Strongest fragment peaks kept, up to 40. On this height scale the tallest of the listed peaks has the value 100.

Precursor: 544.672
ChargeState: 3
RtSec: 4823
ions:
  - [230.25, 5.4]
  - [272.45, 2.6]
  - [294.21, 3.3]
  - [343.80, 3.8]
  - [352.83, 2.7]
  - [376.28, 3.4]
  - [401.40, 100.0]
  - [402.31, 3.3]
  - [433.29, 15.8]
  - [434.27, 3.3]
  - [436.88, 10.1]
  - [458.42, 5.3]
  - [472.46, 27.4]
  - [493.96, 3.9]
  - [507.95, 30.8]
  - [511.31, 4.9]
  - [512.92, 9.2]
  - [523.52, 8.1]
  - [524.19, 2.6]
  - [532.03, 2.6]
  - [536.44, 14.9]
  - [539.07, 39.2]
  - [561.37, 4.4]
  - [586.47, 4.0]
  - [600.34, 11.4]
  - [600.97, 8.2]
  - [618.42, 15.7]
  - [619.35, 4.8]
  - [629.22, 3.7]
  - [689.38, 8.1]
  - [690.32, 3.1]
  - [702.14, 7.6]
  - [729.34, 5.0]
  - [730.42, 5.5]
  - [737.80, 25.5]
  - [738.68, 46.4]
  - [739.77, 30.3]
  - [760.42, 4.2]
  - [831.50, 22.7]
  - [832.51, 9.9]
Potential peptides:
1) [+229.1629]-K[+229.1629]VDAAAGQGK[+229.1629] - secure
Elemental formula: C63[13C]12H129N16[15N]3O20; Calculated mass: 1630.9975 Da; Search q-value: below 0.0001; Organism: Rattus norvegicus
Fragment matches: b1++ = 294.21, b2++ = 343.80, y1+ = 376.28, b3++ = 401.40, y2+ = 433.29, y2+ isotope = 434.27, b4++ = 436.88, b5++ = 472.46, b6++ = 507.95, y9++ = 523.52, b7++ = 536.44, parent-H2O+++ = 539.07, y3+ = 561.37, b8++ or y4-H2O+ = 600.34, y4+ = 618.42, y4+ isotope = 619.35, y5+ = 689.38, y5+ isotope = 690.32, y6+ = 760.42, y7+ = 831.50, y7+ isotope = 832.51

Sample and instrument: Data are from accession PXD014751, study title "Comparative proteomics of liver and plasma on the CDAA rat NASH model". Sampled organism(s): Rattus norvegicus. Sample details: strain: Han Wistar (RjHan:WI); time: 12 weeks on diet; diet: CDAA and CSAA animals mixed in one TMT plex. Digestion of the proteins employed trypsin. The peptide ions were fragmented by CID; the mass spectrometer was Orbitrap Fusion Lumos. The fragment scans are low resolution (about ±0.5 m/z).